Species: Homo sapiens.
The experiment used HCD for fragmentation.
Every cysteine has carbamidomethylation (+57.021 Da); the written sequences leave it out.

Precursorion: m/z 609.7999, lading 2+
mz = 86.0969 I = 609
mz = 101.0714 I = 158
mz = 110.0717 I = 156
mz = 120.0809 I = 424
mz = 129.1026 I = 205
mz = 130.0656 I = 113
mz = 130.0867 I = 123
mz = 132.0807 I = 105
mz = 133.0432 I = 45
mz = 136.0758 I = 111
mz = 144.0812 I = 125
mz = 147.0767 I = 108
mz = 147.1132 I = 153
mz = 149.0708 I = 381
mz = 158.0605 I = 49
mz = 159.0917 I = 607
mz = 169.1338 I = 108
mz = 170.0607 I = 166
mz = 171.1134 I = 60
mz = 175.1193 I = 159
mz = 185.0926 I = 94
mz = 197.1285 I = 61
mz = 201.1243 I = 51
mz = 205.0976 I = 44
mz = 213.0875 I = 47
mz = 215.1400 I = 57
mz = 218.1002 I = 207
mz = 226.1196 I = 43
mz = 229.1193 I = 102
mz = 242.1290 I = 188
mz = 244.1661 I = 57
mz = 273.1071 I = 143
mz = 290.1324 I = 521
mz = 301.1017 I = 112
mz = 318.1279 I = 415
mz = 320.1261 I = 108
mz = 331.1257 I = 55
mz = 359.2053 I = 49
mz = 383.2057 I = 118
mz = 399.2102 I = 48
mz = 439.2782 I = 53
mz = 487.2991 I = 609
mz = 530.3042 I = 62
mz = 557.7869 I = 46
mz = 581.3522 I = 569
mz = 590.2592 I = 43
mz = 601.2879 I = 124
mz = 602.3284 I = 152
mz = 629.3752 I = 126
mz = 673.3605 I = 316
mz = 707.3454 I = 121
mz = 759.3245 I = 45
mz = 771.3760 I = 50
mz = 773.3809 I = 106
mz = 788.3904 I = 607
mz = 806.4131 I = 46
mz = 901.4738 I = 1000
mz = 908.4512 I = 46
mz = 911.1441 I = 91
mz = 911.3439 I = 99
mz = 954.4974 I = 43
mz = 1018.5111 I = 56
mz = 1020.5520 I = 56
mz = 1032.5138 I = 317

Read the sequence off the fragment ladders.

The uncharged mass of the precursor at m/z 609.7999 (2+) is 1217.585 Da.

The y-ion series, read from the C-terminus, with a start of 19.018 (water plus a proton):
y1 147.1132: +128.0954 = K
y2 244.1661: +97.0529 = P
y4 487.2991: +243.1330 = a gap consistent with D + K, or R + S
y5 602.3284: +115.0293 = D
y6 673.3605: +71.0321 = A
y7 788.3904: +115.0299 = D
y8 901.4738: +113.0834 = L/I
y9 1032.5138: +131.0400 = M
Going from the last y ion to the whole peptide (MH+): 186.08 = W

Combined: WMLDAD[243.1330 Da]PK. These steps give only the mass of each gap. I and L are not distinguished.

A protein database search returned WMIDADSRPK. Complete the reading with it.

- SR: calculated 243.133, observed 243.1330
Peptide mass: 1217.586 Da (calculated).

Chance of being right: 99%
Assigned peaks:
- y1, 147.1132
- y2, 244.1661
- y4, 487.2991
- y5, 602.3284
- y6, 673.3605
- y7, 788.3904
- y8, 901.4738
- y9, 1032.5138
- b2, 318.1279
- y1-H2O, 129.1026
- y1-NH3, 130.0867
- a2, 290.1324
- precursor-NH3^2, 601.2879
- ID-CO internal, 201.1243
- ID internal, 229.1193
- imm. L/I, 86.0969
- imm. W, 159.0917